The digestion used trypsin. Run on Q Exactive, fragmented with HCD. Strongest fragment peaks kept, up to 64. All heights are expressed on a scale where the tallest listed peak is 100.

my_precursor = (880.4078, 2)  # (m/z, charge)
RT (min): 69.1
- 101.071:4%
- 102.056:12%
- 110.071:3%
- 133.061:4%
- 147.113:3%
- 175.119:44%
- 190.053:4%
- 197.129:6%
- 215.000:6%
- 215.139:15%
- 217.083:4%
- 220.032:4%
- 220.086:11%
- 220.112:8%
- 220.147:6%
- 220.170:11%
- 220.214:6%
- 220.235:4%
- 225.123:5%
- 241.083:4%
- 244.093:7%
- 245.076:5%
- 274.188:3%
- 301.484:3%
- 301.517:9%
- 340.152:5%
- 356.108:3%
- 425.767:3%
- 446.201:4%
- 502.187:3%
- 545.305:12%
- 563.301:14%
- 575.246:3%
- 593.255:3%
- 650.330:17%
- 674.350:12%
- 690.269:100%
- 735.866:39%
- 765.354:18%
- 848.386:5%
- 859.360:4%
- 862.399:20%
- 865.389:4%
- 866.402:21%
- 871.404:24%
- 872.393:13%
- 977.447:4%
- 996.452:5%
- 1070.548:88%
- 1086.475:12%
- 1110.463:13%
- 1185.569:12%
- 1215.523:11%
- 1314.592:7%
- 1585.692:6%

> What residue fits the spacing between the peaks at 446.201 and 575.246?
Observed 129.045, residue mass 129.043, matched to glutamate (E).

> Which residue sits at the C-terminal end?
Arginine, i.e. R.

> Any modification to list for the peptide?
No.

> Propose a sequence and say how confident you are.
SSDREDGPLEEQIER (prob. 0.99)

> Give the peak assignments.
101.071: immonium Q | 102.056: immonium E | 175.119: y1 | 217.083: int. ED-CO | 245.076: int. ED | 446.201: b4 | 545.305: y4 | 575.246: b5 | 674.350: y5 | 690.269: b6 | 735.866: y12^2+ | 871.404: prec-H2O^2+ | 1070.548: y9 | 1086.475: b10 | 1185.569: y10 | 1215.523: b11 | 1585.692: b14

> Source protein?
Nuclear cap-binding protein subunit 1 (NCBP1, Q5ZJZ6, Gallus gallus), residues 683 to 697.

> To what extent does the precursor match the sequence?
The m/z calculates to 880.4083, so the error is -0.6 ppm.

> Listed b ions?
b4, b5, b6, b10, b11 and b14.

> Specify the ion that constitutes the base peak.
For m/z 690.269, the assignment is b6: the first 6 residues (SSDRED), charge 1+.